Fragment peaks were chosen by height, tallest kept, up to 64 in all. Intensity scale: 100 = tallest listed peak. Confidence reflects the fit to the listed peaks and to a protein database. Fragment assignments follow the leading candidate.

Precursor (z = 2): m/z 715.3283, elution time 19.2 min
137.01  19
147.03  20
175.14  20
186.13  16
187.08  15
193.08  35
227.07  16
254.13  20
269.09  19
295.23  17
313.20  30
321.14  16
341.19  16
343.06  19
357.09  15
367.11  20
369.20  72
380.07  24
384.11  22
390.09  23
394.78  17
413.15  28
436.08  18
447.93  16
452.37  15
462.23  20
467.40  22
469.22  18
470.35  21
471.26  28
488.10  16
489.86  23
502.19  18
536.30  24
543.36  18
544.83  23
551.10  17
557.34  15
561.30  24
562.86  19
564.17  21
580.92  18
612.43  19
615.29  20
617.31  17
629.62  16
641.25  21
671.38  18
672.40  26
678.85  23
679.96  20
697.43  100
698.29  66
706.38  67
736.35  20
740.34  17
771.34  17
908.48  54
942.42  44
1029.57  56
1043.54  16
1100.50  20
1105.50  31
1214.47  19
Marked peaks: 413.15 is y3 +EEK[+8.0142]; 641.25 is y5 +EV; 740.34 is y6 +V; 942.42 is y8 +SD; 1029.57 is y9 +S; 1100.50 is y10 +A; 1214.47 is y11 +N; 488.10 is b5; 137.01 is y1-H2O; 313.20 is b3-NH3; 384.11 is b4-NH3; 471.26 is b5-NH3; 557.34 is b6-H2O; 771.34 is b8-H2O; 706.38 is p-H2O^2+
Possible sequences:
#1 QSNASSDVEVEEK[+8.0142] (confidence 0.99)
PTMs: a heavy SILAC label on K13; Theoretical neutral mass: 1428.6460 Da; Mass error: -2.7 ppm; Taxon: Homo sapiens

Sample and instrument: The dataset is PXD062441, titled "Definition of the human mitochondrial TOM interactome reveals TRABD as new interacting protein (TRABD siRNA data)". Species of origin: Homo sapiens. Experimental condition: strain: HEK293 Flp-In T-REx; material: whole cell lysate; medium: SILAC DMEM high glucose with 10% dialyzed FBS; time: 72 h after siRNA transfection; silac mix: TRABD siRNA versus non-targeting siRNA. Digestion enzyme: trypsin. Instrument: Orbitrap Ascend (fragmentation by HCD). Fragments were measured at unit resolution, so match them within 0.5 m/z.